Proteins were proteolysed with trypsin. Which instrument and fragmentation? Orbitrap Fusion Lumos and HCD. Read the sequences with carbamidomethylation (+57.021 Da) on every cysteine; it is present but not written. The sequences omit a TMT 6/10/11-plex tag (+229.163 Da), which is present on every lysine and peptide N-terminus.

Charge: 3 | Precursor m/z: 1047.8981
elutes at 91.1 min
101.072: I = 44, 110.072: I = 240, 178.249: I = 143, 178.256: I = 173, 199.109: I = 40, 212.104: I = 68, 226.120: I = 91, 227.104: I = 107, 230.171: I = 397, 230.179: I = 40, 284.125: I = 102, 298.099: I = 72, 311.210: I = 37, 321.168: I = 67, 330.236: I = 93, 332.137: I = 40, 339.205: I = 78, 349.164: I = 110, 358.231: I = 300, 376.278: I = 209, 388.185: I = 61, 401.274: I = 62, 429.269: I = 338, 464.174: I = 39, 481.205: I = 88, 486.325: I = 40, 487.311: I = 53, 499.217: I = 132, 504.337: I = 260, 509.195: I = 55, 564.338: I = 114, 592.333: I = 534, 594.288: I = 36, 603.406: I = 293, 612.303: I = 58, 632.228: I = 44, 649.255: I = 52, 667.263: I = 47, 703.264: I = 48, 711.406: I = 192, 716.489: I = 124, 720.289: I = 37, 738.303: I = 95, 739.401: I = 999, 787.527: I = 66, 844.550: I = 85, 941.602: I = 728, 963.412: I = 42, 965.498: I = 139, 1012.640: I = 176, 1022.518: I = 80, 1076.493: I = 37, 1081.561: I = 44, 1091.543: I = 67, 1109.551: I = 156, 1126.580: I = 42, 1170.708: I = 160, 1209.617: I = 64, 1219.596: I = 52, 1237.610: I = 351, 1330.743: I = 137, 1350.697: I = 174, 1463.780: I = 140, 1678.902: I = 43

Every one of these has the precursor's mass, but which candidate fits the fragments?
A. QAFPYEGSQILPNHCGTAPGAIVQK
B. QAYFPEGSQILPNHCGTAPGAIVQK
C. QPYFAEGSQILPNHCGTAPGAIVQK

QAYFPEGSQILPNHCGTAPGAIVQK, labeled B.

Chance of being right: 0.99
Labelled peaks:
101.072 → imm(Q)
110.072 → imm(H)
199.109 → int. PE-CO
212.104 → int. PN
226.120 → int. APG
227.104 → int. PE
230.171 → cleaved tag
284.125 → int. PEG
298.099 → int. HC
330.236 → a1
339.205 → int. PGAI
349.164 → int. PNH
358.231 → b1
376.278 → y1
401.274 → a2
429.269 → b2
486.325 → y2-H2O
487.311 → y2-NH3
499.217 → int. PEGSQ
504.337 → y2
509.195 → int. PNHC
564.338 → a3
592.333 → b3
603.406 → y3
612.303 → int. PEGSQI
667.263 → int. PNHCGT
711.406 → a4
716.489 → y4
739.401 → b4
787.527 → y5
844.550 → y6
941.602 → y7
965.498 → b6
1012.640 → y8
1022.518 → b7
1081.561 → a8
1091.543 → b8-H2O
1109.551 → b8
1170.708 → y10
1209.617 → a9
1219.596 → b9-H2O
1237.610 → b9
1330.743 → y11
1350.697 → b10
1463.780 → b11
1678.902 → y14